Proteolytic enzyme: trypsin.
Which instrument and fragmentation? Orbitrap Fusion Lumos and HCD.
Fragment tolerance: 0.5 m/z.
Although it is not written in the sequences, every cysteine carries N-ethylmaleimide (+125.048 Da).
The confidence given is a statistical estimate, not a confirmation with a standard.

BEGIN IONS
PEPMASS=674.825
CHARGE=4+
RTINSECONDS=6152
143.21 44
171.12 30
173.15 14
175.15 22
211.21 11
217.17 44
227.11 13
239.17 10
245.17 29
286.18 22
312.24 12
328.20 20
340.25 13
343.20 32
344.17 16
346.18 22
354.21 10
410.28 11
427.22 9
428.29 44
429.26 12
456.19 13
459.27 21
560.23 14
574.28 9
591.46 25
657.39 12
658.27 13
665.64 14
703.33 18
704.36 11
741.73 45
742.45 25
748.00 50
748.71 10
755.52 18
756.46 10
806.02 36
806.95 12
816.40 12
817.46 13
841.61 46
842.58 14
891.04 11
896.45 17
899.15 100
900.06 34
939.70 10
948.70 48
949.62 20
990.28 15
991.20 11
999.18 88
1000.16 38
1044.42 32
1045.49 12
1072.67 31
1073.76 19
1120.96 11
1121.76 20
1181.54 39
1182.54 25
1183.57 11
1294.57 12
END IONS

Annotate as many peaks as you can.
175.15,y(1)
312.24,y(2)
459.27,y(3)
574.28,y(4)
703.33,y(5)
816.40,y(6)
1044.42,y(7)
1181.54,y(8)
591.46,y(8)++
1294.57,y(9)
755.52,y(11)++
806.02,y(12)++
841.61,y(13)++
899.15,y(14)++
948.70,y(15)++
999.18,y(16)++
1072.67,y(17)++
1120.96,y(18)++
748.00,y(18)+++
171.12,b(2)
286.18,b(3)
343.20,b(4)
456.19,b(5)
143.21,a(2)
428.29,a(5)
704.36,y(5) iso1
1045.49,y(7) iso1
1182.54,y(8) iso1

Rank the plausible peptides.
GLDGIPFTVDATSQIHCIEDFHR
Reliability: 99%

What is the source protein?
Thyroid receptor-interacting protein 6 (TRIP6, Q15654, Homo sapiens), residues 371 to 393; the same sequence is also encoded elsewhere (other genes: 1).